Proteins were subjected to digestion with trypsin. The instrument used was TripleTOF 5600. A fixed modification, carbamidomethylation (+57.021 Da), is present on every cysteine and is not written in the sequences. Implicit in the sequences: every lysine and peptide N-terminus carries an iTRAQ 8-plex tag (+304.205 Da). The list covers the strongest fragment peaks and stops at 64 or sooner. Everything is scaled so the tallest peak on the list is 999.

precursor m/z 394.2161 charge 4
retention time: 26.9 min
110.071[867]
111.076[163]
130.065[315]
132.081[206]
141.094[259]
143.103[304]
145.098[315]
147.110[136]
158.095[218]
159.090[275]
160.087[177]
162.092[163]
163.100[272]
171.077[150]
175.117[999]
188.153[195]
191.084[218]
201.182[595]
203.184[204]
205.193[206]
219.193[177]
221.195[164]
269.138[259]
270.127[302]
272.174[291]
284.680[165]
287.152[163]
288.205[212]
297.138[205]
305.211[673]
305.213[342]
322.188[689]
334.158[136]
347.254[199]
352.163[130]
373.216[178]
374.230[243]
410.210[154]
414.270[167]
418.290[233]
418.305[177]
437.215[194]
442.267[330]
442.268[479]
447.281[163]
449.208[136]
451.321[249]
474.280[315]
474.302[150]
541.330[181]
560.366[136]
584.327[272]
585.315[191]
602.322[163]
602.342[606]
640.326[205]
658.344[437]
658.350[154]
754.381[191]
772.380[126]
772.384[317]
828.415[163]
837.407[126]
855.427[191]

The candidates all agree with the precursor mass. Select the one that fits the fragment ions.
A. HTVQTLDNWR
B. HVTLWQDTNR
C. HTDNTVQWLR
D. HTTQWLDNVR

C

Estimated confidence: high
Identified fragments: 110.071 is imm H, 158.095 is y1-NH3, 159.090 is imm W, 175.117 is y1, 288.205 is y2, 305.211 is tag ion, 414.270 is a1, 437.215 is b5^2+, 442.268 is b1, 474.280 is y3, 584.327 is y4-H2O, 585.315 is y4-NH3, 602.342 is y4, 640.326 is b3-H2O, 658.344 is b3, 754.381 is b4-H2O, 772.384 is b4, 855.427 is b5-H2O